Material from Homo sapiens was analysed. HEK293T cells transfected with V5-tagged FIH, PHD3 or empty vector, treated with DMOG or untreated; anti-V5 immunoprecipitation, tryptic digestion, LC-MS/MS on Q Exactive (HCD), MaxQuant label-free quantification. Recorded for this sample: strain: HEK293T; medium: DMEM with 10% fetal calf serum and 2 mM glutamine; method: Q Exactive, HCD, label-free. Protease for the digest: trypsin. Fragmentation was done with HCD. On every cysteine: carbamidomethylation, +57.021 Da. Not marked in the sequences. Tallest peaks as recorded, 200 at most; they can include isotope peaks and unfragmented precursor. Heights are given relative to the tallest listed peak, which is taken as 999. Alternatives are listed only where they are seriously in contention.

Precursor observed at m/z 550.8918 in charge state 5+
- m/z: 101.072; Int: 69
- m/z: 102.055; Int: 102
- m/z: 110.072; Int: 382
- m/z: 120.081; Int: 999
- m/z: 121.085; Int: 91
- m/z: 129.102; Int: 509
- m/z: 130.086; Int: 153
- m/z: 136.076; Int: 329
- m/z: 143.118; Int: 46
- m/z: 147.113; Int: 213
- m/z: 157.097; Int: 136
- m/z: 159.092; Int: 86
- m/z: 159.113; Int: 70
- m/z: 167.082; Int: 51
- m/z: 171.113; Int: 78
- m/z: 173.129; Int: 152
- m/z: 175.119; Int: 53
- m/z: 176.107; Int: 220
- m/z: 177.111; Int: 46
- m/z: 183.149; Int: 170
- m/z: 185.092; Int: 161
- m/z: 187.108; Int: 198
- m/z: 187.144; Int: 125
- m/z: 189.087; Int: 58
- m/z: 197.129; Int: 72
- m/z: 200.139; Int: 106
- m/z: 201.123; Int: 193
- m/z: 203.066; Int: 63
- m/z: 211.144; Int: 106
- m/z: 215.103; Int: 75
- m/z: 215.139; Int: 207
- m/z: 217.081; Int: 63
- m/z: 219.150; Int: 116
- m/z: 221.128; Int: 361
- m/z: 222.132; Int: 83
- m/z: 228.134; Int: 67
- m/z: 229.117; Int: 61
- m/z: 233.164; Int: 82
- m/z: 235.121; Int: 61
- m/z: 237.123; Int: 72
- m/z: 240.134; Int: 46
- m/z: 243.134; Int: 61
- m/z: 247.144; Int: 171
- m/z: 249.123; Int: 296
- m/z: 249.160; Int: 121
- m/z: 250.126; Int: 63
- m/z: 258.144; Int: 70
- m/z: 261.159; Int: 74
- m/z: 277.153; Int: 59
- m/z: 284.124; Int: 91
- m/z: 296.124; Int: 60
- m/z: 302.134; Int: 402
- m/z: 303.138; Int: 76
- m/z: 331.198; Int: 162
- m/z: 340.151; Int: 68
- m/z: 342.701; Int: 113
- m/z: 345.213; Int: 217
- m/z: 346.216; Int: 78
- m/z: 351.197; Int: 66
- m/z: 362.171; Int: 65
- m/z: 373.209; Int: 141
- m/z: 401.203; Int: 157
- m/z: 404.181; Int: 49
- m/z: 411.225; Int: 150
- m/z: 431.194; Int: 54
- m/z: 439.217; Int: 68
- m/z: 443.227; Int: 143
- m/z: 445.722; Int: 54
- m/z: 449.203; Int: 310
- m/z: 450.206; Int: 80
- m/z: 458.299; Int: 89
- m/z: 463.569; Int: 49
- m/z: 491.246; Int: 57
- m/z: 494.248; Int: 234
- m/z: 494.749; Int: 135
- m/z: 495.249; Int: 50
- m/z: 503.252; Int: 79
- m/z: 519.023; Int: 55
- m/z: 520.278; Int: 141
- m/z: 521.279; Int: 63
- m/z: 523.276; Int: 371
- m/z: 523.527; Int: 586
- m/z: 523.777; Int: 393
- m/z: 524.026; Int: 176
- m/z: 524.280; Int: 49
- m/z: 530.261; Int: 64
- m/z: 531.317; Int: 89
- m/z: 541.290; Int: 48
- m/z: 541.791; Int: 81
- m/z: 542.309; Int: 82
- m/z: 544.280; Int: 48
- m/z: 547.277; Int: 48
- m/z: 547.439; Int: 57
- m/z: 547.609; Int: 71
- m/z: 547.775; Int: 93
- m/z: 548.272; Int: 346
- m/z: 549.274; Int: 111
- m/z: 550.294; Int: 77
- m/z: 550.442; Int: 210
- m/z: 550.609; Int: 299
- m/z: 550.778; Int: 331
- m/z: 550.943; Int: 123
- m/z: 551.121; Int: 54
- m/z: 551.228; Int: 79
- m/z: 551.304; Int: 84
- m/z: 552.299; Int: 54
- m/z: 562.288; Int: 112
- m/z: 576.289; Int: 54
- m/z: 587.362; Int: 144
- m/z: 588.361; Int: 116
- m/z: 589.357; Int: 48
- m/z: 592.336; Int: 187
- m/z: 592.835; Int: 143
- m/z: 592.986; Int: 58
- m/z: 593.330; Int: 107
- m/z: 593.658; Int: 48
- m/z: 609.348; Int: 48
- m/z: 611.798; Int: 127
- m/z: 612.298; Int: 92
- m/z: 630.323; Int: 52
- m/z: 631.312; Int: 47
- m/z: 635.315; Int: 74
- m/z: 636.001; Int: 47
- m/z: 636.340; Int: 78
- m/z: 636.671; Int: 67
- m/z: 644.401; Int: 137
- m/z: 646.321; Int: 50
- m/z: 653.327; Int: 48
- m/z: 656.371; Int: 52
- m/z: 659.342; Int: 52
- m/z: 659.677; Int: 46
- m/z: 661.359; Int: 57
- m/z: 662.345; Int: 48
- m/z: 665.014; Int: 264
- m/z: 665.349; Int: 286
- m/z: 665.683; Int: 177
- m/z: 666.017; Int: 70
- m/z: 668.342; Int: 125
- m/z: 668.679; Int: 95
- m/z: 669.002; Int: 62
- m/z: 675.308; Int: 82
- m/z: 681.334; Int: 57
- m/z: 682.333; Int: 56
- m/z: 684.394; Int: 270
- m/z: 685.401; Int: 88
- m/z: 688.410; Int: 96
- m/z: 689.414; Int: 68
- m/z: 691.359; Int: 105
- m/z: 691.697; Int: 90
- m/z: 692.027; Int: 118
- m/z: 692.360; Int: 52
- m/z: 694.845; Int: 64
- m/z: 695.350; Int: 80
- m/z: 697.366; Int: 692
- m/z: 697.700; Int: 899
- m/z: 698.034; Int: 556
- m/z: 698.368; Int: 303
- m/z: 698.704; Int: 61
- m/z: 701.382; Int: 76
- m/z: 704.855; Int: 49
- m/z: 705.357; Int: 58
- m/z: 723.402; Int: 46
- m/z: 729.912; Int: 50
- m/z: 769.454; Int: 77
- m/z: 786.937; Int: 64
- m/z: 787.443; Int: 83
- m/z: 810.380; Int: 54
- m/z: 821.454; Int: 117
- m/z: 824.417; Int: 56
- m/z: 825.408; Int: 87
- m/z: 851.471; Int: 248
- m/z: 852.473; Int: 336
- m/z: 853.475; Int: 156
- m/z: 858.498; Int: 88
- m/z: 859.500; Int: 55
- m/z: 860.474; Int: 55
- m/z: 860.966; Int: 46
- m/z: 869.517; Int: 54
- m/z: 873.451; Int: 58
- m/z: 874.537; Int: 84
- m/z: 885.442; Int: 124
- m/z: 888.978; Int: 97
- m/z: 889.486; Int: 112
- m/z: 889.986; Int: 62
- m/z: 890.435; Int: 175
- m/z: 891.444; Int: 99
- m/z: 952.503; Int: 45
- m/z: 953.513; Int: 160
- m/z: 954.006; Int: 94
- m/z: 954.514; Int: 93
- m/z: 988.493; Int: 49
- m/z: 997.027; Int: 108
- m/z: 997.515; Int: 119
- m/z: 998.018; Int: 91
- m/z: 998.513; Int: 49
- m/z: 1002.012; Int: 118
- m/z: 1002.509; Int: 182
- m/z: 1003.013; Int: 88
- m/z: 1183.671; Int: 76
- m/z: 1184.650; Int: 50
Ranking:
- VSDVFLPSEGFNFKPHKHPELPTK | 0.99
PTMs: none; Precursor error: -0.1 ppm; Cleavages seen: 17 of 23; Protein match: NEDD4-binding protein 2 (N4BP2, Q86UW6); Taxon: Homo sapiens; Stretches of unproven order: V1-S2, F13-K14, P15-K17, P19-E20, P22-T23
Annotated peaks: Imm-E = 102.055, Imm-H = 110.072, Imm-F = 120.081, Imm-F iso1 = 121.085, y1-H2O = 129.102, y1-NH3 = 130.086, y1 = 147.113, a2 = 159.113, b2 = 187.108, b3-H2O = 284.124, b3 = 302.134, b3 iso1 = 303.138, y6²⁺ = 342.701, y3 = 345.213, y3 iso1 = 346.216, int. DVF = 362.171, a4 = 373.209, b4 = 401.203, y7²⁺ = 411.225, int. SDVF = 449.203, int. SDVF iso1 = 450.206, y4 = 458.299, a5 = 520.278, a5 iso1 = 521.279, b5-H2O = 530.261, b5 = 548.272, b5 iso1 = 549.274, y10²⁺ = 592.336, y10²⁺ iso1 = 592.835, y15³⁺ = 592.986, y16³⁺ = 636.001, y16³⁺ iso1 = 636.340, y16³⁺ iso2 = 636.671, b6 = 661.359, y17³⁺ = 665.014, y17³⁺ iso1 = 665.349, y17³⁺ iso2 = 665.683, y17³⁺ iso3 = 666.017, y6 = 684.394, y6 iso1 = 685.401, y18³⁺ = 697.366, y18³⁺ iso1 = 697.700, y18³⁺ iso2 = 698.034, y18³⁺ iso3 = 698.368, y12²⁺ = 729.912, y13²⁺ = 786.937, y13²⁺ iso1 = 787.443, y7 = 821.454, y14-H2O²⁺ = 851.471, y14²⁺ = 860.474, y15²⁺ = 888.978, y15²⁺ iso1 = 889.486, y15²⁺ iso2 = 889.986, y17²⁺ = 997.027, y10 = 1183.671